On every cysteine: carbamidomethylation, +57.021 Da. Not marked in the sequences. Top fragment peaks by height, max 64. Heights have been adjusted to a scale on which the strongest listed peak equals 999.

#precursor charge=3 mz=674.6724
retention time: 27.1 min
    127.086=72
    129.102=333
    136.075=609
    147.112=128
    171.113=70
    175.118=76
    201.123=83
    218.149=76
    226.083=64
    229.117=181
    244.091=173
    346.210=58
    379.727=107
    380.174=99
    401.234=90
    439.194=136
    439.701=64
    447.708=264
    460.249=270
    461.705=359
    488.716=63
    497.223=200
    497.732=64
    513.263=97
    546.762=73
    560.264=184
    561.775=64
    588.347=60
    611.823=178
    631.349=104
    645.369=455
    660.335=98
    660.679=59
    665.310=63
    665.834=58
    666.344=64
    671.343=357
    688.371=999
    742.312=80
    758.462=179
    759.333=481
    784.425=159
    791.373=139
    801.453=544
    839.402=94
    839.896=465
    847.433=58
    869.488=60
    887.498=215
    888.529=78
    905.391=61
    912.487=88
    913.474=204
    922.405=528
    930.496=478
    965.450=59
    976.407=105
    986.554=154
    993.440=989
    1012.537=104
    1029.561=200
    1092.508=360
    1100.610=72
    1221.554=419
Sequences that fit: {"KLENCNYAVELGK(carb)NQAK": "good"}
Calculated monoisotopic mass: 2021.0000 Da; Mass error: -2.3 ppm; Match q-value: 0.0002; Neutral mass: 2020.995 Da
Fragment matches:
* 129.102 = y(1)-H2O
* 136.075 = imm. Y
* 147.112 = y(1)
* 171.113 = int. AV
* 201.123 = y(2)-NH3
* 218.149 = y(2)
* 226.083 = int. EN-H2O
* 229.117 = int. VE
* 244.091 = int. EN
* 346.210 = y(3)
* 380.174 = b(6)²⁺
* 401.234 = y(7)²⁺
* 460.249 = y(4)
* 461.705 = b(7)²⁺
* 488.716 = b(8)-NH3²⁺
* 497.223 = b(8)²⁺
* 546.762 = b(9)²⁺
* 631.349 = y(5)
* 671.343 = y(6)-NH3
* 688.371 = y(6)
* 742.312 = b(6)-NH3
* 759.333 = b(6)
* 784.425 = y(7)-NH3
* 801.453 = y(7)
* 912.487 = y(8)-H2O
* 913.474 = y(8)-NH3
* 922.405 = b(7)
* 930.496 = y(8)
* 965.450 = a(8)
* 976.407 = b(8)-NH3
* 993.440 = b(8)
* 1012.537 = y(9)-NH3
* 1029.561 = y(9)
* 1092.508 = b(9)
* 1100.610 = y(10)
* 1221.554 = b(10)

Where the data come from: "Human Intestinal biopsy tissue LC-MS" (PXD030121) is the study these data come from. Organism of origin: Homo sapiens. Recorded for this sample: material: colon biopsy tissue; clinical group: severe ulcerative colitis; treatment: none (no infliximab history). The protease used was trypsin. Spectra were acquired by HCD fragmentation; the instrument was Orbitrap Exploris 480.